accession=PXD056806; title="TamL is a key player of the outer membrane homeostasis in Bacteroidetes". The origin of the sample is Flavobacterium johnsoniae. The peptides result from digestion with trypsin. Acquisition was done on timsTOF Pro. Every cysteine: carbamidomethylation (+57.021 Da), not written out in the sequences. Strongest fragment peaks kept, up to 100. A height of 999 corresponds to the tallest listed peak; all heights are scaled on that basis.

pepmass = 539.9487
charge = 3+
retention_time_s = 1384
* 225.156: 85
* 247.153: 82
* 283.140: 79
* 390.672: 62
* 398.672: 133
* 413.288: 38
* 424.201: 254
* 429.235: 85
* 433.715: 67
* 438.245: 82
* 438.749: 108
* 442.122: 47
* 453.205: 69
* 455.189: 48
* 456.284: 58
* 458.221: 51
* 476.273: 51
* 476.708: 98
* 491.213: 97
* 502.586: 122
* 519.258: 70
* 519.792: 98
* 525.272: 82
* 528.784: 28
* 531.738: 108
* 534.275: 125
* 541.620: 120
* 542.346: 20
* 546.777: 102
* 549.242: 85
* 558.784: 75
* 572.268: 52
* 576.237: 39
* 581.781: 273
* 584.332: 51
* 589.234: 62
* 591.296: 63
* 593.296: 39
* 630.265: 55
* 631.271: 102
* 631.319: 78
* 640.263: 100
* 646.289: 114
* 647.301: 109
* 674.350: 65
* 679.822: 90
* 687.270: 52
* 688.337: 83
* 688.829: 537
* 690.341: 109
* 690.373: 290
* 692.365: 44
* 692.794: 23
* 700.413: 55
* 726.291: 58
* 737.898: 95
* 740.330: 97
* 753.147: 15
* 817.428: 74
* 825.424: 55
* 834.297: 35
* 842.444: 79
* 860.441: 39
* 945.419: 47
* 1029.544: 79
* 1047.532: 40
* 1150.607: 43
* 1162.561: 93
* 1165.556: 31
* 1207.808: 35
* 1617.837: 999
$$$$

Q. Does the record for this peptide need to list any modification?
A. Yes, this peptide carries deamidation on N5.

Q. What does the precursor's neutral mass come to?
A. From (m/z − 1.00728) × 3 we get 1616.824 Da.

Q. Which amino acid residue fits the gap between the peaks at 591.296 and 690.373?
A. The separation is 99.077, consistent with valine (V) at residue mass 99.068.

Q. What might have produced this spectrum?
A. LKDVN[+0.9840]GDGKVDLTDK, high, 99%

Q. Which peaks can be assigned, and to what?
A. 225.156 = b2-NH3, 429.235 = y8-H2O^2+, 438.245 = y8^2+, 456.284 = b4, 476.273 = y4, 534.275 = parent-NH3^3+, 581.781 = y11^2+, 591.296 = y5, 631.319 = y12^2+, 679.822 = y13-H2O^2+, 688.829 = y13^2+, 690.373 = y6, 1047.532 = y10, 1162.561 = y11, 1617.837 = parent

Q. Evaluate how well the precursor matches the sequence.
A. Computed m/z 539.9492, giving -0.9 ppm error.

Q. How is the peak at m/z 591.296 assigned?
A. The ion y5 accounts for m/z 591.296: the last 5 residues (DLTDK), charge 1+.

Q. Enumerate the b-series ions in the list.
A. b4.

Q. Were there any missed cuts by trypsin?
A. No cut occurred after K2 and K9, so the count is 2.